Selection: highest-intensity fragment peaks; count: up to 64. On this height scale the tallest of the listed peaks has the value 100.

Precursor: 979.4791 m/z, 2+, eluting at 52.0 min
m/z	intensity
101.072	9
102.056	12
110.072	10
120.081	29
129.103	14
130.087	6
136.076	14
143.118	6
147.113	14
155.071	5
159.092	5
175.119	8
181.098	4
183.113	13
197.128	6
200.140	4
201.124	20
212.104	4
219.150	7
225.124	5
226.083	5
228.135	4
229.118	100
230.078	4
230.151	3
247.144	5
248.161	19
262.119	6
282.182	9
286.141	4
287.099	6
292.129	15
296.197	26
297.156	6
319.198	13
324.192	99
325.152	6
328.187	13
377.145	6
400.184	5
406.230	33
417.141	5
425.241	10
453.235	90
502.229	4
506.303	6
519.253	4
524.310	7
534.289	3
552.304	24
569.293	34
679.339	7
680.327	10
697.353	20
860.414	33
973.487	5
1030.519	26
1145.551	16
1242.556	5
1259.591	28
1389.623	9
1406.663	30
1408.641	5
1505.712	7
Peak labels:
147.113,y1
248.161,y2
319.198,y3
406.230,y4
569.293,y5
697.353,y6
860.414,y7
1030.519,y9
1145.551,y10
1259.591,y11
1406.663,y12
225.124,b2
324.192,b3
453.235,b4
552.304,b5
129.103,y1-H2O
130.087,y1-NH3
230.151,y2-H2O
679.339,y6-H2O
680.327,y6-NH3
1242.556,y11-NH3
1389.623,y12-NH3
534.289,b5-H2O
197.128,a2
296.197,a3
425.241,a4
524.310,a5
201.124,int(VE-CO)
219.150,int(VF-CO)
229.118,int(VE)
230.078,int(ND)
247.144,int(VF)
262.119,int(FN)
286.141,int(DGL)
287.099,int(NDG)
292.129,int(YQ)
328.187,int(VEV)
377.145,int(FND)
400.184,int(NDGL)
101.072,Q immonium
102.056,E immonium
120.081,F immonium
136.076,Y immonium
Peptide call: [Gln->pyro-Glu]-QIVEVFNDGLYQYSATK, 0.99
PTMs: cyclisation to pyroglutamate on the N-terminus | Theoretical neutral mass: 1956.9469 Da | Backbone bonds with an ion: 14 of 16 | From protein: Probable cytosol aminopeptidase (pepA, A0A177N2R3) | Measured neutral mass: 1956.944 Da

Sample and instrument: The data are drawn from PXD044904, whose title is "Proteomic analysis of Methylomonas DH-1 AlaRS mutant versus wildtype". Sample origin: Methylomonas sp. Sample conditions: strain: DH-1; material: cells; medium: nitrate mineral salts medium with 20% methane. Proteins were subjected to digestion with trypsin. MS/MS on Q Exactive Plus, fragmentation by HCD.